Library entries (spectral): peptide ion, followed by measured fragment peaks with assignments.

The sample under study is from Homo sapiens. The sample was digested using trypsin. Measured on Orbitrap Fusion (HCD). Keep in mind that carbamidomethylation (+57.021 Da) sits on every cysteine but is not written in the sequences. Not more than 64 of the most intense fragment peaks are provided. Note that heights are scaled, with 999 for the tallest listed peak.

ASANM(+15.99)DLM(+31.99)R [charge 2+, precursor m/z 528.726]
112.087	118 imm. R-NH3
115.086	112
129.102	480
130.086	158
131.081	305 a(2)
136.075	150
141.065	125 b(2)-H2O
147.113	254
155.081	323
158.092	110 y(1)-NH3
159.076	342 b(2)
171.149	156
173.092	999
175.119	629 y(1)
178.235	114
186.087	110
201.086	987
201.098	268
212.102	200 b(3)-H2O
272.124	166
276.166	149
322.161	103
325.153	96
338.148	186 y(2)
338.184	103
352.161	182
365.146	118
370.688	149
372.212	167
382.174	99 y(6)-CH4SO²⁺
397.145	132
404.209	276
409.178	171
414.171	117 y(6)²⁺
441.179	102 y(7)-NH3²⁺
449.692	103 y(7)²⁺
451.232	303 y(3)
456.256	102
465.219	108
479.707	180
488.251	151
519.267	186
519.761	105
566.260	567 y(4)
643.315	226
649.298	199 y(5)-CH4SO
651.265	98
655.248	137
657.256	270
686.348	133
713.295	396 y(5)
740.367	135
743.303	103
763.340	332 y(6)-CH4SO
779.350	268
786.301	239
810.314	116 y(6)-NH3
827.340	448 y(6)
834.376	290 y(7)-CH4SO
838.306	118
839.329	151
856.331	107
857.340	898
898.375	271 y(7)
Confidence: 90%